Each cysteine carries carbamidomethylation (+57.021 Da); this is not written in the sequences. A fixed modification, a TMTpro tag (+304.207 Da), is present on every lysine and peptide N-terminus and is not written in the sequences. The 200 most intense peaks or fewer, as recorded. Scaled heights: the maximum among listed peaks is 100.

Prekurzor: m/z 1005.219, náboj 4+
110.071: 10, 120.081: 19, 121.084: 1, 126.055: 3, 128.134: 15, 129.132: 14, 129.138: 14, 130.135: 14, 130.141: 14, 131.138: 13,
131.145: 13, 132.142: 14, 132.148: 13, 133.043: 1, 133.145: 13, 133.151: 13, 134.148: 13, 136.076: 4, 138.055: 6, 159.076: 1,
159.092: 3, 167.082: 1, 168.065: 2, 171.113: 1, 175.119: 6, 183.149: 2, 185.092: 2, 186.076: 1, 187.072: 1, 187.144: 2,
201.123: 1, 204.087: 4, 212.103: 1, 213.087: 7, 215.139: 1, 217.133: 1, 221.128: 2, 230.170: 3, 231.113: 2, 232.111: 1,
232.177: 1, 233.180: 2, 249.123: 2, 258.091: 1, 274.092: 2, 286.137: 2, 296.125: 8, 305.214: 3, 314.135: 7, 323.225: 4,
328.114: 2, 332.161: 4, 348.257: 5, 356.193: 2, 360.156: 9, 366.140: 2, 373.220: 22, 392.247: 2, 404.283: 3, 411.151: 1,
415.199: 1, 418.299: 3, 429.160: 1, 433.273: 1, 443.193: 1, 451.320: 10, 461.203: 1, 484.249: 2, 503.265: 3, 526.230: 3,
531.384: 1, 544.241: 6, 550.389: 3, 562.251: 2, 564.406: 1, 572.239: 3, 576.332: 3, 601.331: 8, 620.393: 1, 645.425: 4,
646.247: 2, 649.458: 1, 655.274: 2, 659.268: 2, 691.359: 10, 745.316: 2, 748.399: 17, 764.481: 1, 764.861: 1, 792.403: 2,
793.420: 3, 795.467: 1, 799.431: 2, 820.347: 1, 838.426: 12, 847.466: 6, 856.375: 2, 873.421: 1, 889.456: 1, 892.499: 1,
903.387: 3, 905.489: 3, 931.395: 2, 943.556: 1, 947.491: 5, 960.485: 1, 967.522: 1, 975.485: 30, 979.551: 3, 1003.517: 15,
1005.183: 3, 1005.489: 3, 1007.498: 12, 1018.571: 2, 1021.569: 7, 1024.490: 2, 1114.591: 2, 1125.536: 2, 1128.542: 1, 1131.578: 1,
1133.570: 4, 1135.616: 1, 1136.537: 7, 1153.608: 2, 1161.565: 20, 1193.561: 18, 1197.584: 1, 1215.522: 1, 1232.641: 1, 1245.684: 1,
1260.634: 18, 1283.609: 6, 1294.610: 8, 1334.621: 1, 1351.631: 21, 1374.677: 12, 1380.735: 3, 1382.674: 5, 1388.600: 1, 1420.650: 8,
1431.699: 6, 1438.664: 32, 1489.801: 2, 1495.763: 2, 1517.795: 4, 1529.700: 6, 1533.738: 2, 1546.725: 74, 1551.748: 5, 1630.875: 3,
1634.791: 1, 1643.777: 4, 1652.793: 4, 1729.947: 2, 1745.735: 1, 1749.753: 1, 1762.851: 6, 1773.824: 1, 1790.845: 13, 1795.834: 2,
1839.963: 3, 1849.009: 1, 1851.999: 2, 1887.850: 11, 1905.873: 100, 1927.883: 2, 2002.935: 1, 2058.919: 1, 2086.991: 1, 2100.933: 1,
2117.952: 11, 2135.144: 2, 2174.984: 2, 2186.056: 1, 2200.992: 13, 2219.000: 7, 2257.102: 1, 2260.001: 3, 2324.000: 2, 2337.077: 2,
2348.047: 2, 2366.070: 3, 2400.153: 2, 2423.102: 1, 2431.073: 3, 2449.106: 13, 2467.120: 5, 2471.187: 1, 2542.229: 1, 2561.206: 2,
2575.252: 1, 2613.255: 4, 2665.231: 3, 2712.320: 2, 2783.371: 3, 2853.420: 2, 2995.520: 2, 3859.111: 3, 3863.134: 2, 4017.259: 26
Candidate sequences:
1. VGDDFHWVNGDPFDPDTFTISGTGECVFVEPTR: firm, 99%
Molecular formula: C174[13C]7H258N42[15N]2O58S
Calculated monoisotopic mass: 4016.8488 Da
Matched intensity: 74%
Backbone bonds with an ion: 29 of 32
Protein: C-type lectin domain family 2 member L (Clec2l, Q0ZCA7)
Protein positions: 159-191
Neutral mass: 4016.847 Da
Peak labels:
- 110.071: immonium H
- 120.081: immonium F
- 121.084: immonium F isotope
- 128.134: tag reporter
- 129.132: tag reporter
- 129.138: tag reporter
- 130.135: tag reporter
- 130.141: tag reporter
- 131.138: tag reporter
- 131.145: tag reporter
- 132.142: tag reporter
- 132.148: tag reporter
- 133.043: immonium C(cam)
- 133.145: tag reporter
- 133.151: tag reporter
- 134.148: tag reporter
- 159.076: internal-GT
- 159.092: immonium W
- 175.119: y1
- 185.092: internal-DP-CO
- 187.072: internal-GE
- 187.144: internal-TI-CO
- 201.123: internal-IS
- 213.087: internal-DP
- 215.139: internal-TI
- 221.128: internal-TF-CO
- 231.113: internal-TF-H2O
- 249.123: internal-TF
- 296.125: internal-PDT-H2O
- 305.214: intact tag
- 314.135: internal-PDT
- 328.114: internal-DPD
- 356.193: y3-NH3
- 360.156: internal-DPF
- 373.220: y3
- 404.283: b1
- 429.160: internal-DPDT
- 461.203: internal-PDTF
- 484.249: y4-H2O
- 562.251: internal-PDTFT
- 572.239: internal-PFDPD
- 576.332: b3
- 601.331: y5
- 691.359: b4
- 748.399: y6
- 764.861: b11-H2O++
- 838.426: b5
- 847.466: y7
- 947.491: a6
- 975.485: b6
- 1007.498: y8
- 1133.570: a7
- 1136.537: y9
- 1161.565: b7
- 1193.561: y10
- 1232.641: a8
- 1260.634: b8
- 1294.610: y11
- 1351.631: y12
- 1374.677: b9
- 1420.650: y13-H2O
- 1431.699: b10
- 1438.664: y13
- 1529.700: b11-NH3
- 1533.738: y14-H2O
- 1546.725: b11
- 1551.748: y14
- 1634.791: y15-H2O
- 1643.777: b12
- 1652.793: y15
- 1762.851: a13
- 1773.824: b13-NH3
- 1790.845: b13
- 1887.850: b14-H2O
- 1905.873: b14
- 2002.935: b15
- 2100.933: b16-NH3
- 2117.952: b16
- 2200.992: b17-H2O
- 2219.000: b17
- 2348.047: b18-H2O
- 2366.070: b18
- 2449.106: b19-H2O
- 2467.120: b19

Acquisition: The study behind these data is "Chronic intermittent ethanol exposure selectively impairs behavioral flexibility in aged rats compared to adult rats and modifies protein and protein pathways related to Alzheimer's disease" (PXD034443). Taxonomy: Rattus norvegicus. Experimental condition: material: hippocampus; time: aged (70 weeks old at start); tmt mix: ethanol gavage and water gavage rats; fraction: 18. Digestion enzyme: trypsin. The instrument used was Q Exactive HF.